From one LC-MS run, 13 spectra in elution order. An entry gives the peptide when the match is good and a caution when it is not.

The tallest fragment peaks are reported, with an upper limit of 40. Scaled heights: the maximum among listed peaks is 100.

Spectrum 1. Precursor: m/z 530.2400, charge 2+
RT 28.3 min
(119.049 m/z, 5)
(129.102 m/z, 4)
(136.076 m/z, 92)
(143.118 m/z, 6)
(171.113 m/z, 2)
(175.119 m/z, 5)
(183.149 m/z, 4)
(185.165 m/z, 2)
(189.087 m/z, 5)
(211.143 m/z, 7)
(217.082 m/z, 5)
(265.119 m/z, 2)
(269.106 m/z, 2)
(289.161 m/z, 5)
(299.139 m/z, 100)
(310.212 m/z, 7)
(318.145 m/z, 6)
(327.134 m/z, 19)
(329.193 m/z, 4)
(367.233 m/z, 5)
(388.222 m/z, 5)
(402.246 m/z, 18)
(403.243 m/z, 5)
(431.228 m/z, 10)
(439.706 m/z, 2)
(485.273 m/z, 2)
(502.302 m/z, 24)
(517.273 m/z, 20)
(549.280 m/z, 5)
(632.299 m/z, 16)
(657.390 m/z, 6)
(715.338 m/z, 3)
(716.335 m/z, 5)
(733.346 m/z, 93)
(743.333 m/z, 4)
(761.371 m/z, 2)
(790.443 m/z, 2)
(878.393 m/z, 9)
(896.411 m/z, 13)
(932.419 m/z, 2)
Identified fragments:
- y1 +R, 175.119
- y2 +N, 289.161
- y3 +I, 402.246
- y4 +D, 517.273
- y5 +D, 632.299
- y6 +T, 733.346
- y7 +Y, 896.411
- b2 +YY, 327.134
- y6-H2O, 715.338
- y7-H2O, 878.393
- y7-H2O 2+, 439.706
- a2, 299.139
- int. TD-CO, 189.087
- int. TD, 217.082
- int. YT, 265.119
- imm. Y, 136.076
Call: YYTDDINR
Estimated confidence: 0.99
Chemical formula: C46H66N12O17
Precursor error: -1.4 ppm
Observed mass: 1058.465 Da
Order taken from the database: none

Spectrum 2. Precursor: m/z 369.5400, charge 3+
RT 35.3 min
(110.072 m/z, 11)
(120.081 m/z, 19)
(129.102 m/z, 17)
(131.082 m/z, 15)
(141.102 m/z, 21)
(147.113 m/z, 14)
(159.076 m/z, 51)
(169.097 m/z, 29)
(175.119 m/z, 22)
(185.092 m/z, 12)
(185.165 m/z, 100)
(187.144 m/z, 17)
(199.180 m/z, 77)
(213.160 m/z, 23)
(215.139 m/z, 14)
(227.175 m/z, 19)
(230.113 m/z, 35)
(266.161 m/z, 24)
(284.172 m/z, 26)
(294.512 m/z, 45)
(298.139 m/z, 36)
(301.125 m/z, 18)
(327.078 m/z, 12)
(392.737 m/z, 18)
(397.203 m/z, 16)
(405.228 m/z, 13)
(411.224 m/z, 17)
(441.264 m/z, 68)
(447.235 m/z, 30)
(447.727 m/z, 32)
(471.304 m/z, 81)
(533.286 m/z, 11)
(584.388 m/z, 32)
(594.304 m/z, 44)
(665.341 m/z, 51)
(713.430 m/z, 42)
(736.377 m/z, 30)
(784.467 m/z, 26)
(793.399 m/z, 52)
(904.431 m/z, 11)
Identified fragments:
- y1 +K, 147.113
- y2 +H, 284.172
- y3 +Y, 447.235
- y4 +F, 594.304
- y5 +A, 665.341
- y6 +A, 736.377
- y7 +G, 793.399
- y7 2+, 397.203
- y8 2+ +T, 447.727
- b2 +VL, 213.160
- y1-H2O, 129.102
- y2-H2O, 266.161
- a2, 185.165
- int. TGA, 230.113
- imm. H, 110.072
- imm. F, 120.081
Call: VLTGAAFYHK
Estimated confidence: 0.90
Chemical formula: C53H79N13O13
Precursor error: +5.5 ppm
Observed mass: 1105.598 Da
Order taken from the database: V1-L2

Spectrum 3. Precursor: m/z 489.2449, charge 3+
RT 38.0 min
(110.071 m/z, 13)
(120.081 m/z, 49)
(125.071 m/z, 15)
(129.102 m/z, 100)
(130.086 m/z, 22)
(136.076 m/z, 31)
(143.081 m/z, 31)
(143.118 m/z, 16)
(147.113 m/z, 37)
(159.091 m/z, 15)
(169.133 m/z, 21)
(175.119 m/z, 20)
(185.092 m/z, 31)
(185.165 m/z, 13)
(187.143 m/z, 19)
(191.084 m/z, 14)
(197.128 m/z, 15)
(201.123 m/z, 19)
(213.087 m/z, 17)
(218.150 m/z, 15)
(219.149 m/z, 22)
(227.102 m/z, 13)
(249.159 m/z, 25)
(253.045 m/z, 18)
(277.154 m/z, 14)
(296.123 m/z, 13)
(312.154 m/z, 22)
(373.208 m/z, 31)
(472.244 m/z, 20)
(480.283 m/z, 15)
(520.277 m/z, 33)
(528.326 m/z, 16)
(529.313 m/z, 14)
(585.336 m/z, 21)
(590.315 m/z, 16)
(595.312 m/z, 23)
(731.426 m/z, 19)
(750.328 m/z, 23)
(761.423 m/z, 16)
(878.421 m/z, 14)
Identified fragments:
- y1 +K, 147.113
- y3 +PE, 373.208
- y4 +F, 520.277
- y6 +DD, 750.328
- y7 +K, 878.421
- b2 +DP, 213.087
- b3 +V, 312.154
- y1-H2O, 129.102
- y1-NH3, 130.086
- a2, 185.092
- imm. F, 120.081
- imm. Y, 136.076
Call: DPVLYKDDFPEK
Estimated confidence: 0.99
Chemical formula: C68H100N14O22
Precursor error: -0.5 ppm
Observed mass: 1464.713 Da
Order taken from the database: D1-P2, L4-Y5, P10-E11

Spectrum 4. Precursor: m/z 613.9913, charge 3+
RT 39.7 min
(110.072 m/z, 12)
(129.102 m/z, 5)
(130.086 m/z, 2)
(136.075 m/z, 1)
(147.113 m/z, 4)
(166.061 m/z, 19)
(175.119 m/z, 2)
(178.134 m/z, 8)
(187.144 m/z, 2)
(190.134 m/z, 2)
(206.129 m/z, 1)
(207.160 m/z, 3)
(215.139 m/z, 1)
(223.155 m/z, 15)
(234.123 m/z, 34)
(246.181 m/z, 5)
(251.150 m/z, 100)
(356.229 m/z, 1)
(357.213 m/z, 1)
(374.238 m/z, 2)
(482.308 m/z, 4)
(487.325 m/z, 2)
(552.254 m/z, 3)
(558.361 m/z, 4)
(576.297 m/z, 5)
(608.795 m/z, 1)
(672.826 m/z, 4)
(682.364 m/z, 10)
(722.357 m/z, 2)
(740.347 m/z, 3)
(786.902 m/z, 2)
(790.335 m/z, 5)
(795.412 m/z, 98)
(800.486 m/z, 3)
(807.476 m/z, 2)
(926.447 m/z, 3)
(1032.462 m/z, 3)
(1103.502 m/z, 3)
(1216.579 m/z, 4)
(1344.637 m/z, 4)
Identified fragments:
- y1 +K, 147.113
- y2 +V, 246.181
- y3 +Q, 374.238
- y4 +L, 487.325
- y5 +A, 558.361
- y7 +LE, 800.486
- y11 2+, 682.364
- y13 2+ +PE, 795.412
- y14 3+ +H, 576.297
- b2 +LH, 251.150
- y1-H2O, 129.102
- y1-NH3, 130.086
- y3-H2O, 356.229
- y3-NH3, 357.213
- y13-NH3 2+, 786.902
- a2, 223.155
- int. PEYRED, 790.335
- imm. H, 110.072
- imm. Y, 136.075
Call: LHPEYREDLEALQVK
Estimated confidence: 0.99
Chemical formula: C82H130N22O26
Precursor error: -0.3 ppm
Observed mass: 1838.952 Da
Order taken from the database: P3-E4, Y5-D8, L9-E10

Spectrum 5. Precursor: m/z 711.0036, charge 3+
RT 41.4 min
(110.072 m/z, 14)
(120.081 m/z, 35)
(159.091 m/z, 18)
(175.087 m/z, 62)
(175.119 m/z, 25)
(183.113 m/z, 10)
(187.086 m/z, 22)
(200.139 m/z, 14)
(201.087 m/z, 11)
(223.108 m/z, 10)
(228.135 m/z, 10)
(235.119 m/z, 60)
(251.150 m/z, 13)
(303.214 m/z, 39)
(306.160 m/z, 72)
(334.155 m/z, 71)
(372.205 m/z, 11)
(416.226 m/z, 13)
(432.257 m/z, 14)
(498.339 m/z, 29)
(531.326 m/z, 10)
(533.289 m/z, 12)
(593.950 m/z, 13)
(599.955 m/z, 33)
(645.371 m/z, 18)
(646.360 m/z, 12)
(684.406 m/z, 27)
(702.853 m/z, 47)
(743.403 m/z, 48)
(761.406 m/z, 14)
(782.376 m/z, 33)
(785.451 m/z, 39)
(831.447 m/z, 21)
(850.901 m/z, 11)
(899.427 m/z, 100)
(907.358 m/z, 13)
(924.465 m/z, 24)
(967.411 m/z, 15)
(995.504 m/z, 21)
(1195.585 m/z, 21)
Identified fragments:
- y1 +R, 175.119
- y2 +K, 303.214
- y3 +E, 432.257
- y4 +V, 531.326
- y5 +N, 645.371
- y6 +W, 831.447
- y6 2+, 416.226
- y13 2+, 782.376
- y14 2+ +H, 850.901
- y15 2+ +P, 899.427
- y15 3+, 599.955
- b2 +FW, 334.155
- a2, 306.160
- int. PH, 235.119
- imm. H, 110.072
- imm. F, 120.081
- imm. W, 159.091
Call: FWPHSIESSNDWNVEKR
Estimated confidence: 0.99
Chemical formula: C96H135N27O29
Precursor error: -1.4 ppm
Observed mass: 2129.989 Da
Order taken from the database: F1-W2, S5-D11

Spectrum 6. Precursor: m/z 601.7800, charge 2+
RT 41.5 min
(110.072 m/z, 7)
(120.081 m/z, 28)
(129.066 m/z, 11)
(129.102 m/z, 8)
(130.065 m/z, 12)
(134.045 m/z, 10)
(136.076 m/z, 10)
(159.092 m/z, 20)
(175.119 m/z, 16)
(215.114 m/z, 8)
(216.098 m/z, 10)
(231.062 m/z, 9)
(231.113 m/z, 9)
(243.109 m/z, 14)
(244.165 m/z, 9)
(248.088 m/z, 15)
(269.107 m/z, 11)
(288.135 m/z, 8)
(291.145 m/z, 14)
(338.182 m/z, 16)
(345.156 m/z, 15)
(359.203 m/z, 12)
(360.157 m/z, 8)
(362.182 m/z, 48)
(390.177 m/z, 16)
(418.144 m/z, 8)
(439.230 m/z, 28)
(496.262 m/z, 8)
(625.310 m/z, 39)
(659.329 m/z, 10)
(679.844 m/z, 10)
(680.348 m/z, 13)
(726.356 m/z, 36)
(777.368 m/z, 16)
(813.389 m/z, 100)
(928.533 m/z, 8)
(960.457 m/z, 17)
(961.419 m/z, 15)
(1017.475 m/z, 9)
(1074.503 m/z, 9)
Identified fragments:
- y1 +R, 175.119
- y2 +Y, 338.182
- y3 +T, 439.230
- y4 +W, 625.310
- y5 +T, 726.356
- y6 +S, 813.389
- y7 +F, 960.457
- y8 +G, 1017.475
- y9 +G, 1074.503
- b2 +AG, 129.066
- b4 +GG, 243.109
- b5 +F, 390.177
- a4, 215.114
- a5, 362.182
- int. TW, 288.135
- imm. F, 120.081
- imm. Y, 136.076
- imm. W, 159.092
Call: AGGGFSTWTYR
Estimated confidence: 0.99
Chemical formula: C55H75N15O16
Precursor error: -5.1 ppm
Observed mass: 1201.545 Da
Order taken from the database: A1-G2

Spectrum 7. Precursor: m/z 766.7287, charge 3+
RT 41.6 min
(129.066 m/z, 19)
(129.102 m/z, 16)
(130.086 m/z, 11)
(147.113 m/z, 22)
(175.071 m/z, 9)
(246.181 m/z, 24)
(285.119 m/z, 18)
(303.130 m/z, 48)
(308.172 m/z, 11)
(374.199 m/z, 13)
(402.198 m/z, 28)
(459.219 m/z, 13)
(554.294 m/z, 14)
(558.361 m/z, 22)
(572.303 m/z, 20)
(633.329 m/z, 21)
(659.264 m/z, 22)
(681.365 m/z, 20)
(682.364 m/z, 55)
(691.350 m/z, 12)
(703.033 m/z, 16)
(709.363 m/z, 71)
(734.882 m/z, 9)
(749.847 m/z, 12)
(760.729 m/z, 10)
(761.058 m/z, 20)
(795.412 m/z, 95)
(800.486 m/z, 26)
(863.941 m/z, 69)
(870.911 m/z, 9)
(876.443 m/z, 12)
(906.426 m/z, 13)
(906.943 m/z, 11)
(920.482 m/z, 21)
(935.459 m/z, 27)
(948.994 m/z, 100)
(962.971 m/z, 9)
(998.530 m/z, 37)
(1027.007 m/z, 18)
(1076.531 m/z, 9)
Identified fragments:
- y1 +K, 147.113
- y2 +V, 246.181
- y5 +ALQ, 558.361
- y7 +LE, 800.486
- y11 2+, 682.364
- y13 2+ +PE, 795.412
- y14 2+ +H, 863.941
- y15 2+ +L, 920.482
- y16 2+ +G, 948.994
- y17 2+ +V, 998.530
- b2 +SS, 175.071
- b3 +Q, 303.130
- b4 +V, 402.198
- b5 +G, 459.219
- b6 +L, 572.303
- b7 +H, 709.363
- b9 +PE, 935.459
- b13 2+, 749.847
- b15 2+ +LE, 870.911
- b16 2+ +A, 906.426
- b17 2+ +L, 962.971
- b18 2+ +Q, 1027.007
- b19 2+ +V, 1076.531
- y1-H2O, 129.102
- y1-NH3, 130.086
- b3-H2O, 285.119
- b6-H2O, 554.294
- b7-H2O, 691.350
- a7, 681.365
- precursor-H2O 3+, 760.729
- precursor-NH3 3+, 761.058
- int. GLH, 308.172
Call: SSQVGLHPEYREDLEALQVK
Estimated confidence: 0.99
Chemical formula: C100H160N28O34
Precursor error: -0.4 ppm
Observed mass: 2297.164 Da
Order taken from the database: P8-E9, Y10-D13, L14-E15

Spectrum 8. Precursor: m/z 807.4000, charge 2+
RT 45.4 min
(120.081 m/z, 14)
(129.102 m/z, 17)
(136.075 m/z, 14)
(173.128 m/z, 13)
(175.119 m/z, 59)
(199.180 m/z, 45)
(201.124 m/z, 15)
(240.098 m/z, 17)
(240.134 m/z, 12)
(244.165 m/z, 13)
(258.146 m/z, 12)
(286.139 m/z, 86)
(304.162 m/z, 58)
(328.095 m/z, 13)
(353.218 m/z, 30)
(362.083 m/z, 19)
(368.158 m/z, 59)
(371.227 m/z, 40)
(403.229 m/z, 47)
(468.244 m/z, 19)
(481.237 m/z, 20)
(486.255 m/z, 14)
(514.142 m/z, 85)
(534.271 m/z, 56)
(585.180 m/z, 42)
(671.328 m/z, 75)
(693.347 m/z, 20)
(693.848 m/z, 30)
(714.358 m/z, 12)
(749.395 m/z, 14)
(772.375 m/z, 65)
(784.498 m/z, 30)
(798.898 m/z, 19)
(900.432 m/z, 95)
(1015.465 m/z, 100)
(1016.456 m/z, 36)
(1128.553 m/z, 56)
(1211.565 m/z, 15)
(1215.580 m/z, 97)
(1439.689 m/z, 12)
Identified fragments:
- y1 +R, 175.119
- y2 +E, 304.162
- y3 +V, 403.229
- y4 +M, 534.271
- y5 +H, 671.328
- y6 +T, 772.375
- y7 +Q, 900.432
- y8 +D, 1015.465
- y9 +L, 1128.553
- y10 +S, 1215.580
- y12 2+ +GL, 693.347
- b3 +IDG, 286.139
- b5 +LS, 486.255
- b7 +LD, 714.358
- b11, 1211.565
- b13 +VE, 1439.689
- b5-H2O, 468.244
- a2, 201.124
- a3, 258.146
- precursor-NH3 2+, 798.898
- int. GLSL, 371.227
- y12 2+ iso1, 693.848
Call: IDGLSLDQTHMVER
Estimated confidence: 0.99
Chemical formula: C67H112N20O24S
Precursor error: -1.5 ppm
Observed mass: 1612.785 Da
Order taken from the database: I1-D2

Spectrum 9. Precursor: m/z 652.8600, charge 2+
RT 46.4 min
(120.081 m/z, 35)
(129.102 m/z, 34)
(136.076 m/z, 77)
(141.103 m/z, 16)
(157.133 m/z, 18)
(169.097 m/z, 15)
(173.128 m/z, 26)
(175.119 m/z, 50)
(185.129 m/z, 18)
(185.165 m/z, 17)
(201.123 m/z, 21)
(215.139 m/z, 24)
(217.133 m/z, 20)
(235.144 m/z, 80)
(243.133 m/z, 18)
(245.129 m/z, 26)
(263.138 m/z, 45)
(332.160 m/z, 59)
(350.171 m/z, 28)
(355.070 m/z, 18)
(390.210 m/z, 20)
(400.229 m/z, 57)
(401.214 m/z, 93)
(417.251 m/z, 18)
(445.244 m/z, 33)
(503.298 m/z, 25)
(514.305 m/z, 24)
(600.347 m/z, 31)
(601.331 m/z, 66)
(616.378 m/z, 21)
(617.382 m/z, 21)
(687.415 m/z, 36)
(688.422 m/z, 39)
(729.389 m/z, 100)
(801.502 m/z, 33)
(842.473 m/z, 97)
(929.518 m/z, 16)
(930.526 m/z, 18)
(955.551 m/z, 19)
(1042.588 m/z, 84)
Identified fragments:
- y1 +R, 175.119
- y3 +PQ[Deamidated], 401.214
- y5 +SI, 601.331
- y6 +Q, 729.389
- y7 +L, 842.473
- y8 +I, 955.551
- y9 +S, 1042.588
- b2 +VY, 263.138
- b3 +S, 350.171
- b2-H2O, 245.129
- b3-H2O, 332.160
- b4-H2O, 445.244
- a2, 235.144
- int. SI-CO, 173.128
- int. SI, 201.123
- imm. Y, 136.076
Call: VYSILQSIPQ[Deamidated]R
Estimated confidence: 0.80
Next best: VYSILQ[Deamidated]SIPQR, 0.05
Observed mass: 1303.705 Da

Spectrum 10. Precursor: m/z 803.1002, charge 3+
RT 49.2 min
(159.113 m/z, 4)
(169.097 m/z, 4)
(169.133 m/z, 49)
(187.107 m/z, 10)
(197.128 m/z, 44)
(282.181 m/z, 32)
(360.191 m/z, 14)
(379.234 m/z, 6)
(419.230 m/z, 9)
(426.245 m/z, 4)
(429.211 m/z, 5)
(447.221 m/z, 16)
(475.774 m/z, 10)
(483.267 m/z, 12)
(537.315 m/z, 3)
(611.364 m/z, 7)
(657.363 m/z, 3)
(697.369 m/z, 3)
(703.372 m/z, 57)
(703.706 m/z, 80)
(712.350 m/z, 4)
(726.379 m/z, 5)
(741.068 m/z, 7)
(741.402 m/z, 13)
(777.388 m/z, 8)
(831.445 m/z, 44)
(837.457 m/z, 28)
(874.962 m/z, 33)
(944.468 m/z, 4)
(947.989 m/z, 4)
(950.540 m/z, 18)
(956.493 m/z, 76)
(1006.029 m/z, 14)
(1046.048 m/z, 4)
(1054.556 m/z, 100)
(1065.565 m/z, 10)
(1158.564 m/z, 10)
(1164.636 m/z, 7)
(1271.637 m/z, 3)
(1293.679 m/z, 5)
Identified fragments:
- y4, 426.245
- y5 +G, 483.267
- y6 +K, 611.364
- y8 +PE, 837.457
- y8 2+, 419.230
- y9 +L, 950.540
- y9 2+, 475.774
- y10 +D, 1065.565
- y11 +V, 1164.636
- y12 +E, 1293.679
- y14 2+ +SA, 726.379
- y16 2+ +PL, 831.445
- y17 2+ +S, 874.962
- y18 2+ +Y, 956.493
- y19 2+ +V, 1006.029
- y20 2+ +P, 1054.556
- y20 3+, 703.372
- y21 3+ +I, 741.068
- b2 +VS, 187.107
- y18-NH3 2+, 947.989
- y20-NH3 2+, 1046.048
- b2-H2O, 169.097
- b3-H2O, 282.181
- b4-H2O, 379.234
- a2, 159.113
- int. PV-CO, 169.133
- int. PV, 197.128
- int. PVY, 360.191
- int. PVYS, 447.221
- int. PVYSPL, 657.363
- y20 3+ iso1, 703.706
- y21 3+ iso1, 741.402
Call: VSIPVYSPLSAEVDLPEKGPGPR
Estimated confidence: 0.99
Chemical formula: C109H175N27O34
Precursor error: -0.3 ppm
Observed mass: 2406.279 Da
Order taken from the database: V1-S2, P8-L9, S10-A11, P16-E17, P20-R23

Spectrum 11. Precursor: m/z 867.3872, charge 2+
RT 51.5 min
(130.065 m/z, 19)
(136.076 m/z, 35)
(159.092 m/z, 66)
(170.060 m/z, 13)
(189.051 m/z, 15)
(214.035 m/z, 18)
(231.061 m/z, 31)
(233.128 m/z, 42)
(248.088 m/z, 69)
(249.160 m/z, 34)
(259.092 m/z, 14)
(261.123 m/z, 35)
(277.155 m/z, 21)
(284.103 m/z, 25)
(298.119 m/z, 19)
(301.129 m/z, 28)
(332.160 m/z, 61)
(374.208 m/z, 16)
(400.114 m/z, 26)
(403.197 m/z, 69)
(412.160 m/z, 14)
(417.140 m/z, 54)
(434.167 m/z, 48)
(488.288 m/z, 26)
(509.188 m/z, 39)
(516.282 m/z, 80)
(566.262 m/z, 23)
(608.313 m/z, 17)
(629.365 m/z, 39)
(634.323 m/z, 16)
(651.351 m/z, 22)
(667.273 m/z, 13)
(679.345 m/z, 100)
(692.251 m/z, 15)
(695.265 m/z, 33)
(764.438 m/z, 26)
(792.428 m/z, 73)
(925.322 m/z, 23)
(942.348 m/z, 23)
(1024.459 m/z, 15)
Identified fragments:
- y2 +ND, 248.088
- y3 +W, 434.167
- y5 +EE, 692.251
- y7 +SY, 942.348
- b2 +IY, 277.155
- b3 +P, 374.208
- b5 +YA, 608.313
- b6 +A, 679.345
- b7 +I, 792.428
- y2-NH3, 231.061
- y3-NH3, 417.140
- y7-NH3, 925.322
- a2, 249.160
- a6, 651.351
- a7, 764.438
- int. YP-CO, 233.128
- int. EE, 259.092
- int. YP, 261.123
- int. WN, 301.129
- int. PYA, 332.160
- int. PYAA, 403.197
- int. SYEE, 509.188
- int. PYAAI, 516.282
- imm. Y, 136.076
- imm. W, 159.092
Call: IYPYAAISYEEWND
Estimated confidence: 0.99
Chemical formula: C82H108N16O26
Precursor error: -1.3 ppm
Observed mass: 1732.760 Da
Order taken from the database: I1-Y2, Y4-A5, S8-Y9, N13-D14

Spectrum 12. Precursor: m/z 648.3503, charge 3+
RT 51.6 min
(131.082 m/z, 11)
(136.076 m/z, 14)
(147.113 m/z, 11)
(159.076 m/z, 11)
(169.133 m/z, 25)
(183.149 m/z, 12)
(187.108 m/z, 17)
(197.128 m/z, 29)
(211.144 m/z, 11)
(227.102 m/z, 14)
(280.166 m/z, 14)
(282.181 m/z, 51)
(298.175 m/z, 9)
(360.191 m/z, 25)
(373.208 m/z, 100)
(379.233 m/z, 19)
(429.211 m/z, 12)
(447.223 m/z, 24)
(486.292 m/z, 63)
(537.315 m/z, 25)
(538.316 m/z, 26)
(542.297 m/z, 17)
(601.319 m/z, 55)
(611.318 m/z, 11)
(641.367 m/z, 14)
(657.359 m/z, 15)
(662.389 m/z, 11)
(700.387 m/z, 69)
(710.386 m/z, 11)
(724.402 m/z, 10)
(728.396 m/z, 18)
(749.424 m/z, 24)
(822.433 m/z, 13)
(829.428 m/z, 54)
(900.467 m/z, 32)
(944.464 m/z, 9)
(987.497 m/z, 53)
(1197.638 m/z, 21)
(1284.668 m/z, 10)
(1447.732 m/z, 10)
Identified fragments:
- y1 +K, 147.113
- y3 +PE, 373.208
- y4 +L, 486.292
- y5 +D, 601.319
- y6 +V, 700.387
- y7 +E, 829.428
- y8 +A, 900.467
- y9 +S, 987.497
- y11 +PL, 1197.638
- y12 +S, 1284.668
- y13 +Y, 1447.732
- y15 2+ +PV, 822.433
- b2 +VS, 187.108
- b3-H2O, 282.181
- b4-H2O, 379.233
- b6-H2O, 641.367
- b7-H2O, 728.396
- int. SA-CO, 131.082
- int. SA, 159.076
- int. PV-CO, 169.133
- int. IP-CO, 183.149
- int. PV, 197.128
- int. IP, 211.144
- int. PE, 227.102
- int. SIP-H2O, 280.166
- int. SIP, 298.175
- int. PVY, 360.191
- int. PVYS, 447.223
- int. PVYSPL, 657.359
- imm. Y, 136.076
Call: VSIPVYSPLSAEVDLPEK
Estimated confidence: 0.99
Chemical formula: C89H143N19O29
Precursor error: -0.4 ppm
Observed mass: 1942.029 Da
Order taken from the database: V1-S2, P4-V5, P8-L9, P16-E17

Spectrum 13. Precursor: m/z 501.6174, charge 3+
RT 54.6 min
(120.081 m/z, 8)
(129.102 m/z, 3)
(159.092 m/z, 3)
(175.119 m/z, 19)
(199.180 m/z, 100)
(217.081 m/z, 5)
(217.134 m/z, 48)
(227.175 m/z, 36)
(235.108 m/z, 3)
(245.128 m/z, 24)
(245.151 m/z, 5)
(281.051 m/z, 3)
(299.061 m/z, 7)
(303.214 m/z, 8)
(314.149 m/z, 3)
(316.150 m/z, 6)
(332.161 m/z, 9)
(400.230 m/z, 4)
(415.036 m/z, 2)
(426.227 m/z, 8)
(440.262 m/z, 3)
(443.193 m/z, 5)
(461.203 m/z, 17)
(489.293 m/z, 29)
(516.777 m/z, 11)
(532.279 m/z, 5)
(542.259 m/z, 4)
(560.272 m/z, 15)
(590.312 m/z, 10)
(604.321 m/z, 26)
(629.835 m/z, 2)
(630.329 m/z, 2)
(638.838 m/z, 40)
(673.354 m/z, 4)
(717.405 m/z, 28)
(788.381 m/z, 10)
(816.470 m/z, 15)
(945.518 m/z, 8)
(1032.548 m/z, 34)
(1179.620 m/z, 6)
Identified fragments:
- y1 +R, 175.119
- y2 +K, 303.214
- y3 +W, 489.293
- y3 2+, 245.151
- y4 +D, 604.321
- y5 +L, 717.405
- y6 +V, 816.470
- y7 +E, 945.518
- y8 +S, 1032.548
- y8 2+, 516.777
- y9 +F, 1179.620
- y9 2+, 590.312
- y10 2+ +P, 638.838
- y10 3+, 426.227
- b2 +IL, 227.175
- y6-NH3 2+, 400.230
- y10-H2O 2+, 629.835
- y10-NH3 2+, 630.329
- a2, 199.180
- int. SE, 217.081
- int. PF-CO, 217.134
- int. FS, 235.108
- int. PF, 245.128
- int. PFS-H2O, 314.149
- int. SEV, 316.150
- int. PFS, 332.161
- int. PFSE, 461.203
- int. PFSEV, 560.272
- int. PFSEVL, 673.354
- imm. F, 120.081
- imm. W, 159.092
Call: ILPFSEVLDWKR
Estimated confidence: 0.99
Chemical formula: C72H111N17O18
Precursor error: +0.7 ppm
Observed mass: 1501.830 Da
Order taken from the database: none

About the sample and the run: Species: Homo sapiens. The method of fragmentation was HCD.